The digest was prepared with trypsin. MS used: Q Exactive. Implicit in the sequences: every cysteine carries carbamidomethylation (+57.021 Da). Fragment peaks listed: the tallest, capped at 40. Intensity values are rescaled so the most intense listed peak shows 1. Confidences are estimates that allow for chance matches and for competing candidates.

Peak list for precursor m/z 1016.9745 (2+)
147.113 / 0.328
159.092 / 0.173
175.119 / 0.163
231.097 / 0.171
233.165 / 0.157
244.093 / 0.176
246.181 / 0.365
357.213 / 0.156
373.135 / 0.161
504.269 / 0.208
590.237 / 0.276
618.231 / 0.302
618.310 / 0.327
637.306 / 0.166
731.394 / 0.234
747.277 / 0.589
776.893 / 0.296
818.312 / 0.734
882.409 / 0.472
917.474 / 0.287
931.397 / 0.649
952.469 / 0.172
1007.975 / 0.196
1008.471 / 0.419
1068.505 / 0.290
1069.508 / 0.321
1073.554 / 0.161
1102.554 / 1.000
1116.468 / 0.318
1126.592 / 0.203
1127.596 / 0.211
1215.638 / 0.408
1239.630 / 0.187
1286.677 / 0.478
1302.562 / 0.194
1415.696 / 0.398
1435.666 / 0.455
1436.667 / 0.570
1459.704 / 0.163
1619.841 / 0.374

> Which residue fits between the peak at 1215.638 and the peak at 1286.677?
The gap equals 71.039 and corresponds to alanine (A), which has a residue mass of 71.037.

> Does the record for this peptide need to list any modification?
No modification to report.

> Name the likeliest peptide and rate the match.
  FSMDHEAIGQWLNEEVK 99%

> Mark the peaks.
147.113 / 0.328 [y1]
159.092 / 0.173 [imm(W)]
175.119 / 0.163 [?]
231.097 / 0.171 [?]
233.165 / 0.157 [?]
244.093 / 0.176 [internal NE]
246.181 / 0.365 [y2]
357.213 / 0.156 [y3-H2O]
373.135 / 0.161 [internal NEE]
504.269 / 0.208 [y4]
590.237 / 0.276 [a5]
618.231 / 0.302 [b5]
618.310 / 0.327 [y5]
637.306 / 0.166 [?]
731.394 / 0.234 [y6]
747.277 / 0.589 [b6]
776.893 / 0.296 [y13++]
818.312 / 0.734 [b7]
882.409 / 0.472 [?]
917.474 / 0.287 [y7]
931.397 / 0.649 [b8]
952.469 / 0.172 [?]
1007.975 / 0.196 [precursor-H2O++]
1008.471 / 0.419 [precursor-NH3++]
1068.505 / 0.290 [?]
1069.508 / 0.321 [?]
1073.554 / 0.161 [?]
1102.554 / 1.000 [y9]
1116.468 / 0.318 [?]
1126.592 / 0.203 [?]
1127.596 / 0.211 [?]
1215.638 / 0.408 [y10]
1239.630 / 0.187 [?]
1286.677 / 0.478 [y11]
1302.562 / 0.194 [b11]
1415.696 / 0.398 [?]
1435.666 / 0.455 [?]
1436.667 / 0.570 [?]
1459.704 / 0.163 [?]
1619.841 / 0.374 [?]
Likely interfering peptide: LFEVAAHSSAILSNATPEQEMALQNYGR, charge 3, m/z 1016.50; its peaks: y1 (175.119); y5 (637.306); y8 (952.469); b11 (1126.592); y12 (1435.666)